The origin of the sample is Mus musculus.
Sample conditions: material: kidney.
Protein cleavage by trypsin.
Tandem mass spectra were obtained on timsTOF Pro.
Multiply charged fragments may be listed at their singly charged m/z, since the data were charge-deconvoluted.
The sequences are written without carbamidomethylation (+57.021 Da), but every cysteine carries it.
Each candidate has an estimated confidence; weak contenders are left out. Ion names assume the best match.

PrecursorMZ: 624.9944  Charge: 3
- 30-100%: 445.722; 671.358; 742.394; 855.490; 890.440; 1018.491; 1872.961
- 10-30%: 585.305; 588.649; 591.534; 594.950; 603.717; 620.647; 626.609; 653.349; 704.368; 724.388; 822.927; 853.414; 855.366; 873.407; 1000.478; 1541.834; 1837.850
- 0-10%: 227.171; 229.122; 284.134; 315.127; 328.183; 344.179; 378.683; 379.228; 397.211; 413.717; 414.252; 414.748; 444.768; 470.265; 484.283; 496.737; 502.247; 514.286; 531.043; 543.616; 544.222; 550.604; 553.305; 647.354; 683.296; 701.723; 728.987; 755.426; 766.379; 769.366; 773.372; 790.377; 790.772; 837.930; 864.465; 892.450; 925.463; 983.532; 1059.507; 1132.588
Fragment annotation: 647.35 y5; 704.37 y6; 890.44 y8; 445.72 y8 2+; 1018.49 y9; 822.93 y14 2+; 229.12 b2; 328.18 b3; 671.36 b5; 742.39 b6; 855.49 b7; 983.53 b8; 585.31 b10 2+; 344.18 y6-NH3 2+; 873.41 y8-NH3; 1000.48 y9-H2O; 653.35 b5-H2O; 724.39 b6-H2O; 1872.96 parent; 315.13 int QDA; 514.29 int VEK[hydroxyisobutyryl]A
Proposed peptides:
1) EVVEK[hydroxyisobutyryl]AIQDAGCQVLK (confidence 85%)
PTMs: hydroxyisobutyrylation on K5
Elemental formula: C80H137N21O28S
Theoretical neutral mass: 1871.9663 Da
Share of listed intensity explained: 63%
Backbone bonds with an ion: 8 of 15
Protein match: Indolethylamine N-methyltransferase (Inmt, P40936)
Residues: 220-235
Precursor neutral mass: 1871.961 Da
Order not fixed by the main ion series: E1-V2, E4-K5, D9-A10, C12-K16